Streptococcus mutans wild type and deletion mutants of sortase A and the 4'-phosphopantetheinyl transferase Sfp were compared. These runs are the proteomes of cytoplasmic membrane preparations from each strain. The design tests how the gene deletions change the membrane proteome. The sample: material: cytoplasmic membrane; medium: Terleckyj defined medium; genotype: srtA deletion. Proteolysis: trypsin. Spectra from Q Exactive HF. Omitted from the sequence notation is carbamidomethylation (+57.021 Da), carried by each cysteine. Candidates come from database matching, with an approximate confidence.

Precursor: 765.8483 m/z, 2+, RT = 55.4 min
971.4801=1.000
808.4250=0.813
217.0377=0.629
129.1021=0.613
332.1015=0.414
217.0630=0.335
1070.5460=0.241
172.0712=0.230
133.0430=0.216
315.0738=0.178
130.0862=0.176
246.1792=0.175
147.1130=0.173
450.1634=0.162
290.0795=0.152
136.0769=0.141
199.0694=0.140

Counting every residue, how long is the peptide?
13 residues long.

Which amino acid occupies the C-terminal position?
Lysine [K].

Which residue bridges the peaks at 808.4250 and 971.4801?
That is a gap of 163.0551, so it matches tyrosine (Y) (residue mass 163.0633).

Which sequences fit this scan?
NGCEVYGNYDLVK, 0.99

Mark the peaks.
147.1130: y1 | 246.1792: y2 | 808.4250: y7 | 971.4801: y8 | 1070.5460: y9 | 172.0712: b2 | 332.1015: b3 | 129.1021: y1-18 | 130.0862: y1-17 | 315.0738: b3-17 | 290.0795: internal-CE | 450.1634: internal-GNYD | 133.0430: immonium C(cam) | 136.0769: immonium Y